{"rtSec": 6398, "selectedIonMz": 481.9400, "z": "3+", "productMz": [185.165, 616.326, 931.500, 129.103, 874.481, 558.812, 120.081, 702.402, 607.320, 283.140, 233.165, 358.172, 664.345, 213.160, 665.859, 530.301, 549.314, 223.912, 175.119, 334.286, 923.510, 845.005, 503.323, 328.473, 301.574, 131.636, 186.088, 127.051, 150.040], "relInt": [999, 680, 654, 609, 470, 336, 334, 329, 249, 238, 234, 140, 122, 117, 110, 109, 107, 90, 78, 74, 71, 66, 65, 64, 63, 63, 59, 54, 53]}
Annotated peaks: y1+ +R 175.119, y4+ +NFL 549.314, y5+ +D 664.345, y7+ +PL 874.481, y8+ +G 931.500, y9++ +K 530.301, y10++ +G 558.812, y11++ +N(deam) 616.326, y12++ +V 665.859, b2+ +LV 213.160, y11-H2O++ 607.320, a2+ 185.165, N(deam)GKG internal 358.172, F immonium 120.081
Top candidate: LVN(deam)GKGPLDNFLR [0.90]
Mods: deamidation on N3; Chemical formula: C65H106N18O19; Error: +6.9 ppm; Intensity explained: 68%; Order not shown by the fragments: P7-L8, N10-L12

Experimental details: The sample was taken from Homo sapiens. Sample conditions: strain: K562; material: cytoplasmic fraction; extract: total protein; method: nanoLC-MS/MS Q Exactive Plus, data-dependent. The protein sample was treated with trypsin for digestion. MS/MS fragmentation: HCD.